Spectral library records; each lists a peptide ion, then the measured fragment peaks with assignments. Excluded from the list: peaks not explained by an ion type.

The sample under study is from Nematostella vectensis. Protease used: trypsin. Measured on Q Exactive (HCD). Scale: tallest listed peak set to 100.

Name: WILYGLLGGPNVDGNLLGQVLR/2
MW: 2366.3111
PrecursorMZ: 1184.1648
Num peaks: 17
175.119 8 y1+
272.176 27 a2+
300.169 32 b2+
334.176 8 int(LYG)
413.254 14 b3+
572.351 33 y5+
633.343 10 b5+
685.434 8 y6+
746.422 22 b6+
859.512 9 b7+
969.579 49 y9+
1084.608 26 y10+
1394.772 35 y13+
1451.788 36 y14+
1491.770 10 y15-NH3+
1508.820 100 y15+
1792.023 20 y18+
Probability correct: 99%

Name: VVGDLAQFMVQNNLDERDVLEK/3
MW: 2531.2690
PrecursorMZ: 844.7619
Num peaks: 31
199.144 41 b2+
258.145 12 y2-H2O+
272.124 20 int(VGD)
276.157 13 y2+
286.138 17 int(GDL)
357.176 13 int(GDLA)
371.191 19 b4+
385.208 14 int(VGDL)
389.239 17 y3+
488.308 12 y4+
786.403 12 y13++
786.903 14 y13++ iso1
851.923 27 y14++
888.478 21 y7+
925.459 35 y15++
980.976 21 y16-NH3++
989.485 22 y16++
989.987 33 y16++ iso1
1003.507 9 y8+
1025.007 42 y17++
1081.554 13 y18++
1082.048 25 y18++ iso1
1159.055 10 y20-NH3++
1167.574 63 y20++
1168.073 100 y20++ iso1
1327.641 17 y11-NH3+
1344.672 12 y11+
1472.730 12 y12+
1571.789 11 y13+
1702.831 8 y14+
1703.833 11 y14+ iso1
Probability correct: 99%

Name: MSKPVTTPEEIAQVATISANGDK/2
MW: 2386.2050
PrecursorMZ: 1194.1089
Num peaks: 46
169.134 12 int(PV-CO)
197.129 14 int(PV)
216.134 23 int(SK)
280.164 8 int(PVT-H2O)
298.177 16 int(PVT)
319.160 11 y3+
325.222 8 int(KPV)
347.175 12 b3+
356.144 3 int(PEE)
399.224 18 int(PVTT)
433.204 19 y4+
444.227 6 b4+
469.227 7 int(PEEI)
504.241 10 y5+
525.284 11 b5-H2O+
543.297 13 b5+
574.248 7 y6-NH3+
591.272 73 y6+
626.329 12 b6-H2O+
644.343 11 b6+
704.359 17 y7+
727.382 27 b7-H2O+
745.391 33 b7+
805.404 26 y8+
876.440 44 y9+
975.513 16 y10+
1012.523 4 y20-NH3++
1021.026 30 y20++
1085.071 20 y21++
1100.525 8 b10+
1103.575 12 y11+
1174.607 26 y12+
1185.098 13 parent-H2O++
1185.605 23 parent-NH3++
1287.694 11 y13+
1412.705 8 b13+
1416.731 9 y14+
1511.780 8 b14+
1582.802 4 b15+
1624.817 4 y16-H2O+
1625.809 10 y16-NH3+
1642.826 100 y16+
1743.870 20 y17+
1796.949 9 b17+
1844.916 23 y18+
2041.052 21 y20+
Probability correct: 99%